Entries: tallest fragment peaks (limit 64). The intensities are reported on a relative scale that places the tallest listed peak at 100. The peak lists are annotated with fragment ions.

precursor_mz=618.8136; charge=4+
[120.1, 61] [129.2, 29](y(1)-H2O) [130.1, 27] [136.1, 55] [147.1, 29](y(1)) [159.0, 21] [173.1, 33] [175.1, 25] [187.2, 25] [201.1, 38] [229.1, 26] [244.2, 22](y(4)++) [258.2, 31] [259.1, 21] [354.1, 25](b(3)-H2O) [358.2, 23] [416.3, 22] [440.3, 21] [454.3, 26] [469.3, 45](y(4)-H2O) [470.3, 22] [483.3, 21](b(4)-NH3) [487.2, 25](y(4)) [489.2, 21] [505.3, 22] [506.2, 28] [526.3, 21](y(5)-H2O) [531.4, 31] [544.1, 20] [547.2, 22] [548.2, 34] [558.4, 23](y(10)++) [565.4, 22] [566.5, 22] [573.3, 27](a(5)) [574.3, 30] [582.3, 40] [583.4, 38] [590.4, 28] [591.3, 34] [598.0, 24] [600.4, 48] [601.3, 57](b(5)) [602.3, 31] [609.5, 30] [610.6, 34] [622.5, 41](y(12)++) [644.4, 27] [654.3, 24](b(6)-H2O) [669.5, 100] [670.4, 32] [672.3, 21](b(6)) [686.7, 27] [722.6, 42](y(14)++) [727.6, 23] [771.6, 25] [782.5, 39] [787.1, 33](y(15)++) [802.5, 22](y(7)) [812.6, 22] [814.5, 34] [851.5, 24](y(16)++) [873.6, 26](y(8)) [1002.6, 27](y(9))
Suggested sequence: EELQTAVEEAEGALEAEEGKVLK, 99%
Molecular formula: C105H174N26O42; Monoisotopic mass: 2471.2279 Da; Precursor mass error: -1.1 ppm; Intensity explained: 30%; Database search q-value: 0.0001; Residues the ladder does not order: E1-T5, A10-E11, G12-A13, E17-G19, K20-L22

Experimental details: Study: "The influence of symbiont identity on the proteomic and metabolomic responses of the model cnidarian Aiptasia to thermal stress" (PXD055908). The sample derives from Exaiptasia diaphana. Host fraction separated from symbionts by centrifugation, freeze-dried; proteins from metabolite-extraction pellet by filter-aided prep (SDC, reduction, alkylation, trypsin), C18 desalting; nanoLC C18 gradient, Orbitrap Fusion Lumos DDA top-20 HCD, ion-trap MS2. The sample: material: host tissue fraction (symbionts removed). The proteins underwent trypsin digestion. Spectra were recorded on Orbitrap Fusion Lumos using HCD fragmentation. MS2 resolution: low (0.5 m/z tolerance).